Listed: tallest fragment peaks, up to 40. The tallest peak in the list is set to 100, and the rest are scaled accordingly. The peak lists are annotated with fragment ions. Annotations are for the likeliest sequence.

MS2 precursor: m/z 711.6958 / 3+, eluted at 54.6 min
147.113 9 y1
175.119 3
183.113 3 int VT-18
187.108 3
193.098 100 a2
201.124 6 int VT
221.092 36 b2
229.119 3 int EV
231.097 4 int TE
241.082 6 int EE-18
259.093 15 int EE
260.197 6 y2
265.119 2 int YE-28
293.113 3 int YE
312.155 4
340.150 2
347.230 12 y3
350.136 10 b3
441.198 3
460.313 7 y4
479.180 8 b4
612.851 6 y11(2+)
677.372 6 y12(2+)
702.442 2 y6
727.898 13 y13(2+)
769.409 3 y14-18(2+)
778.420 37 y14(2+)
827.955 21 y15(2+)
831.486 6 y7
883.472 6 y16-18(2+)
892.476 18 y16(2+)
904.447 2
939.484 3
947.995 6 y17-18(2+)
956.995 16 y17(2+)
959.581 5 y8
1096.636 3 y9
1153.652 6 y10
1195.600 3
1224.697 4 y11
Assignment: GYEEVTTEAGHKELEISLK (almost certain, 99%)
Theoretical neutral mass: 2132.0637 Da
Mass error: +0.9 ppm
Explained intensity: 94%
Cleavages seen: 16 of 18
From protein: Small ribosomal subunit protein uS8 (rpsH, A1B041)
Location: 48-66
Taxon: Paracoccus denitrificans
Neutral mass: 2132.066 Da
Order not fixed by the main ion series: G1-Y2, L14-E15

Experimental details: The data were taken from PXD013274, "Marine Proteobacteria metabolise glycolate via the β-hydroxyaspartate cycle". Organism(s): Paracoccus denitrificans PD1222. The sample: strain: PD1222; material: cells; time: mid-exponential phase; extract: SDS lysate, tryptic peptides (SP3). Proteins were proteolysed with trypsin. Acquisition was done on Q Exactive.